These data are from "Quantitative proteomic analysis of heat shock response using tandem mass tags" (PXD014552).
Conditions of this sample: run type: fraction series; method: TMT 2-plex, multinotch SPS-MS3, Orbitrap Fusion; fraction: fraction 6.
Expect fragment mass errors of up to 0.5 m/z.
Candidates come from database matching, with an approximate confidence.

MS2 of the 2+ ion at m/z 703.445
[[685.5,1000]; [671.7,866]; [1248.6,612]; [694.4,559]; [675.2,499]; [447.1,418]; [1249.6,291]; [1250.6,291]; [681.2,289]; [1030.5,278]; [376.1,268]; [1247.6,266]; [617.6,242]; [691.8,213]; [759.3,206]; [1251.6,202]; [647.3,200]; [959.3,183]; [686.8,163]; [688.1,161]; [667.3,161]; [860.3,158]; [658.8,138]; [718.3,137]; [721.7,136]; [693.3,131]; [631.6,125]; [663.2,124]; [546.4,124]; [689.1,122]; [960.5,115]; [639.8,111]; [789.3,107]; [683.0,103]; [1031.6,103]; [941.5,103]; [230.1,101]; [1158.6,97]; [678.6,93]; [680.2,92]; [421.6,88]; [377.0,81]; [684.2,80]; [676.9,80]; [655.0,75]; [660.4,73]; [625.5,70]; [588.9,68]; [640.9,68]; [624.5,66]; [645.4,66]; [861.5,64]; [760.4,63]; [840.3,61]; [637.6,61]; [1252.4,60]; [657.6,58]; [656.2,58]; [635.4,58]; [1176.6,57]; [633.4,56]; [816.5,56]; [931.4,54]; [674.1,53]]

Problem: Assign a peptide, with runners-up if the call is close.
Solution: [TMT6plex]-SSK[GG]ITVAK[TMT6plex]
Match confidence: secure, 98%

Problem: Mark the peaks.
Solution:
376.1: y1 or a2
447.1: y2
647.3: y4
694.4: precursor-H2O^2+
759.3: b4
860.3: b5
931.4: a6
959.3: b6
1030.5: b7
1031.6: b7 iso1

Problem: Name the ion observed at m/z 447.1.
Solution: That peak, m/z 447.1, is y2: the last 2 residues (AK), charge 1+.

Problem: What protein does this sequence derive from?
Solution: ATP-dependent helicase FUN30 (FUN30, P31380), residues 158 to 165.